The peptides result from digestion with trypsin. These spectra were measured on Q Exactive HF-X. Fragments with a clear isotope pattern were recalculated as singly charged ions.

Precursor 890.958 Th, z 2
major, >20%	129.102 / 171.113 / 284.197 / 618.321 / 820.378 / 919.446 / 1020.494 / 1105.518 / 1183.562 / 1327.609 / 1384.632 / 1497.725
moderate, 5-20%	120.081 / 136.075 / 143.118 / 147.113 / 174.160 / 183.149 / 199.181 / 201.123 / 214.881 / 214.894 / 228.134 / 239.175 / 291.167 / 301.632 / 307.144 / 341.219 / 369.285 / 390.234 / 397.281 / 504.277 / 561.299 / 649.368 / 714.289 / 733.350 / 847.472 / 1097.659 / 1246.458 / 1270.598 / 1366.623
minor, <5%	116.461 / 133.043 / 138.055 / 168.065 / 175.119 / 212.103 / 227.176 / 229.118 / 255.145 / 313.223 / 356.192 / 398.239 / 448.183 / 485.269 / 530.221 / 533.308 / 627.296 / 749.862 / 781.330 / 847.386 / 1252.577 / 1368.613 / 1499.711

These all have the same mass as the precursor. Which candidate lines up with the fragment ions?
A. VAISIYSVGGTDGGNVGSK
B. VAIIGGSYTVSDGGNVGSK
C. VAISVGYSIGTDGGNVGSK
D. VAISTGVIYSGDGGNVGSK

Answer: B
For the b and y ions, the match counts are 10 for A, 18 for B, 10 for C and 10 for D.

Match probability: 0.99
Fragment annotation:
  129.102 y1-18
  136.075 immonium Y
  143.118 a2
  147.113 y1
  171.113 b2
  199.181 int II-28
  201.123 int TV
  227.176 int II
  228.134 int IGG
  284.197 b3
  291.167 y3
  341.219 int IIGG
  369.285 a4
  390.234 y4
  397.281 b4
  504.277 y5
  561.299 y6
  618.321 y7
  733.350 y8
  820.378 y9
  919.446 y10
  1020.494 y11
  1183.562 y12
  1252.577 y13-18
  1270.598 y13
  1327.609 y14
  1366.623 y15-18
  1384.632 y15
  1497.725 y16